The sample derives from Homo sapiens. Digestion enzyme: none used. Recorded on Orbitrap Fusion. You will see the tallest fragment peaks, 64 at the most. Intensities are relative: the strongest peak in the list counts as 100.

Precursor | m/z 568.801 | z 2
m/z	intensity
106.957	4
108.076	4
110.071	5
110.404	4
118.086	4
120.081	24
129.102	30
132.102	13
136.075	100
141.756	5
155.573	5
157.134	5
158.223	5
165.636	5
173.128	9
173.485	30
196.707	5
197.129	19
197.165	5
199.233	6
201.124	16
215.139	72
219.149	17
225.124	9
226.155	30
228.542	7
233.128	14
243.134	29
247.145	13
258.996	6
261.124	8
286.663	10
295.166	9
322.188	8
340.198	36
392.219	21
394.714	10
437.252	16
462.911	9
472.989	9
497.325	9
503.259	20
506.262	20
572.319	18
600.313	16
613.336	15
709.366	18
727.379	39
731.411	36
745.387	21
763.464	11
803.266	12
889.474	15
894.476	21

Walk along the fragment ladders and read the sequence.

The precursor, m/z 568.801 with charge state 2+, has neutral mass 1135.587 Da.

Reading the y ions from the C-terminus, with water plus a proton (19.018) as the start:
y1 132.102: +113.084 = L/I
y2 295.166: +163.064 = Y
y3 392.219: +97.053 = P
y4 506.262: +114.043 = N
y6 731.411: +225.149 = perhaps K + P (order unknown)
y7 894.476: +163.065 = Y
Subtract the last y ion from the whole peptide (MH+): 242.12 = perhaps E + L/I, or K + N, or N + Q (order unknown)

b ions: N-terminus first, starting mass one proton (1.007):
b2 243.134: +242.127 = perhaps E + L/I, or K + N (order unknown)
b4 503.259: +260.125 = perhaps L/I + M(+15.99), or P + Y (order unknown)
b6 745.387: +242.128 = perhaps E + L/I, or K + N (order unknown)
Whole peptide (MH+, less water) minus the last b ion: 373.20 = an unread stretch

Given the precursor mass, the b ion at 503.259 and the y ion at 731.411 break bonds that are 97.07 apart: P
Given the precursor mass, the b ion at 503.259 and the y ion at 506.262 break bonds that are 128.08 apart: K

So far the sequence reads {242.127}YPKNPYL, with masses in place of the unread parts. L stands for leucine or isoleucine, which have the same mass.

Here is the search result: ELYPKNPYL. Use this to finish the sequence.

242.127 = EL (calculated 242.127)
The whole peptide comes to 1135.591 Da, against 1135.587 measured.

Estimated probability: 99%
Interpreted peaks: 132.102 y1 | 136.075 immonium Y | 215.139 a2 | 225.124 b2-H2O | 226.155 internal-PK | 233.128 internal-YP-CO | 243.134 b2 | 261.124 internal-YP | 295.166 y2 | 340.198 internal-PKN | 392.219 y3 | 437.252 internal-PKNP | 503.259 b4 | 506.262 y4 | 600.313 internal-PKNPY | 613.336 b5-H2O | 727.379 b6-H2O | 731.411 y6 | 745.387 b6 | 894.476 y7